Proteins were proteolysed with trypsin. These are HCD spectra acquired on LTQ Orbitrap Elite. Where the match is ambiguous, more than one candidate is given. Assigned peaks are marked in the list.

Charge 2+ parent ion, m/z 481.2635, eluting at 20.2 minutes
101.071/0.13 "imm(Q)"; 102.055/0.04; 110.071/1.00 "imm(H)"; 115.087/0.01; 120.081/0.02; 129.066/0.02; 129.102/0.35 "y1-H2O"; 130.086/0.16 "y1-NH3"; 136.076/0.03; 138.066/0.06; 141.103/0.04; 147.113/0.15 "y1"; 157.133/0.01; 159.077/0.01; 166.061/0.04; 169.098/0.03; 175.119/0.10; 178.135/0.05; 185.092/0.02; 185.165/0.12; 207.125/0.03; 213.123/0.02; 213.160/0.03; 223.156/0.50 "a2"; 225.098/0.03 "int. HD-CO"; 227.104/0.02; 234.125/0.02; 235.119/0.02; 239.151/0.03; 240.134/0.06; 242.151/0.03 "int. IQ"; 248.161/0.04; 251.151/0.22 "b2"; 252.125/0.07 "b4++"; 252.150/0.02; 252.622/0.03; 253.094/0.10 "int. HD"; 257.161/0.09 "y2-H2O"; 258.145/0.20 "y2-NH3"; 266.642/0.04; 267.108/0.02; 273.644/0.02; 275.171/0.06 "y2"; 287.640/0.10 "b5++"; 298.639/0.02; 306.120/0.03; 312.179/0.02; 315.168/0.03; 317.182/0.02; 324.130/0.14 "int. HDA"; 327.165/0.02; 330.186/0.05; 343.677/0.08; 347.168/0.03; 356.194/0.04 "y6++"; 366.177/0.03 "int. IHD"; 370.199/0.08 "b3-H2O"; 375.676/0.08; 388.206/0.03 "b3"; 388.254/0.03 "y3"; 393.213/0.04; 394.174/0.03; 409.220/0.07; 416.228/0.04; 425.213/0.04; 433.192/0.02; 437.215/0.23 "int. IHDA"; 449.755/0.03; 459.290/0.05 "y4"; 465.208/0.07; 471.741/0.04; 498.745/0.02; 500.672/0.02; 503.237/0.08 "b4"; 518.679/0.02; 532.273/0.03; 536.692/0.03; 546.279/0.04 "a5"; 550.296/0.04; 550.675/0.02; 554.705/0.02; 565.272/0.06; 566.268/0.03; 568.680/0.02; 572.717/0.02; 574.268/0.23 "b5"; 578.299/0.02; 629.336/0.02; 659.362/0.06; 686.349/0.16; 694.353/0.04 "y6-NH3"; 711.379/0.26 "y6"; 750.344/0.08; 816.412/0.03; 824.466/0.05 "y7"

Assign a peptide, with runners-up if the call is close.
HIHDAIQK - 0.99

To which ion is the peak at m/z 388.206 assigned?
The peak at m/z 388.206 comes from b3, that is, the first 3 residues (HIH), charge 1+.